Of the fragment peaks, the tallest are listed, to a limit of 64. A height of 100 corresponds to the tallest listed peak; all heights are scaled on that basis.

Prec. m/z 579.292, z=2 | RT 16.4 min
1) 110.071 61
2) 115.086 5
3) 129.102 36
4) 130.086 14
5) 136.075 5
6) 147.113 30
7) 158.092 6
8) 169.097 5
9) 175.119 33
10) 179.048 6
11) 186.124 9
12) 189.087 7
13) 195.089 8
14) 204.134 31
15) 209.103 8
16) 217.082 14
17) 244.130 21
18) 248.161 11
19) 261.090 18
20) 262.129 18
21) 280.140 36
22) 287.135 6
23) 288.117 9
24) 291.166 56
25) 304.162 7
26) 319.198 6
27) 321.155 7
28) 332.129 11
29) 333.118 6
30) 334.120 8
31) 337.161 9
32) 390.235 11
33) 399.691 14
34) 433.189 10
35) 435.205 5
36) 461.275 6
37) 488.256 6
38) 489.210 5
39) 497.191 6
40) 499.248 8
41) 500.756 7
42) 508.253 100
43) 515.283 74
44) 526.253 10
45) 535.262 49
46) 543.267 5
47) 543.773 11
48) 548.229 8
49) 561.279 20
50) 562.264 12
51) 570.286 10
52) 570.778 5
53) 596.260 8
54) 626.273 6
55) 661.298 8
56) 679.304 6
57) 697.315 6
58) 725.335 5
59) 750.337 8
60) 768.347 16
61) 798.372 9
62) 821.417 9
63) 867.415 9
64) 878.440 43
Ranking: {"AAHGC(cam)VTAVSGK": "99%"}
Modifications: carbamidomethylation on C5
Molecular formula: C47H80N16O16S
Calculated monoisotopic mass: 1156.5659 Da
Bond coverage: 11 of 11
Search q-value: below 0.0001
From protein: Transforming acidic coiled-coil-containing protein 1 (TACC1, O75410)
Neutral mass: 1156.569 Da
Peak annotations: 147.113 -> y1; 204.134 -> y2; 291.166 -> y3; 390.235 -> y4; 461.275 -> y5; 821.417 -> y8; 878.440 -> y9; 508.253 -> y10 2+; 543.773 -> y11 2+; 280.140 -> b3; 337.161 -> b4; 497.191 -> b5; 596.260 -> b6; 697.315 -> b7; 768.347 -> b8; 867.415 -> b9; 129.102 -> y1-H2O; 130.086 -> y1-NH3; 186.124 -> y2-H2O; 499.248 -> y10-H2O 2+; 535.262 -> y11-NH3 2+; 262.129 -> b3-H2O; 679.304 -> b7-H2O; 750.337 -> b8-H2O; 115.086 -> a2; 570.286 -> precursor-H2O 2+; 570.778 -> precursor-NH3 2+; 195.089 -> internal-HG; 209.103 -> internal-AH; 244.130 -> internal-VSG; 110.071 -> imm(H)

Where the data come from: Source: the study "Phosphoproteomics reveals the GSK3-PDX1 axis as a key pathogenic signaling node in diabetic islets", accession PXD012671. The study covers Homo sapiens and Mus musculus. Recorded for this sample: material: pancreatic islets. Digestion enzyme: trypsin. These are HCD spectra acquired on Q Exactive.